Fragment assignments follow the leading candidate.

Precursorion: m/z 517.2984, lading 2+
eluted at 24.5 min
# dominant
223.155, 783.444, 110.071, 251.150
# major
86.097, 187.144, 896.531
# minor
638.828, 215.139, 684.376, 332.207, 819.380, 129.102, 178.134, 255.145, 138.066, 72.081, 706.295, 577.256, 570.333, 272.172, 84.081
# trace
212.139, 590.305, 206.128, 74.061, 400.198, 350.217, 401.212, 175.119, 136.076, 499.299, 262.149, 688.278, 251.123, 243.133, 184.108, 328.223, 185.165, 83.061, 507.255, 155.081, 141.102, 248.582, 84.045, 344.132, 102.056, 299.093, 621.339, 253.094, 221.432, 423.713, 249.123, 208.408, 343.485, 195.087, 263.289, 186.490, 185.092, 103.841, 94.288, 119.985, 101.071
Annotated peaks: 72.081 [imm(V)] | 86.097 [imm(L/I)] | 110.071 [imm(H)] | 175.119 [y1] | 223.155 [a2] | 251.150 [b2] | 255.145 [y2-NH3] | 272.172 [y2] | 332.207 [b3-H2O] | 350.217 [b3] | 499.299 [y4] | 570.333 [y5] | 684.376 [y6] | 783.444 [y7] | 896.531 [y8]
Call: HIVNANLPR [99%]
Modified residues: none; Chemical formula: C45H76N16O12; Calculated mass: 1032.5829 Da; Mass error: -0.6 ppm; Matched intensity: 70%; Bonds covered: 7 of 8; Taxon: Homo sapiens; Precursor neutral mass: 1032.582 Da; Order not fixed by the main ion series: N6-L7

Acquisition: Organism of origin: Homo sapiens. Experimental condition: method: label-free. The peptides result from digestion with trypsin. Fragmentation was carried out by HCD.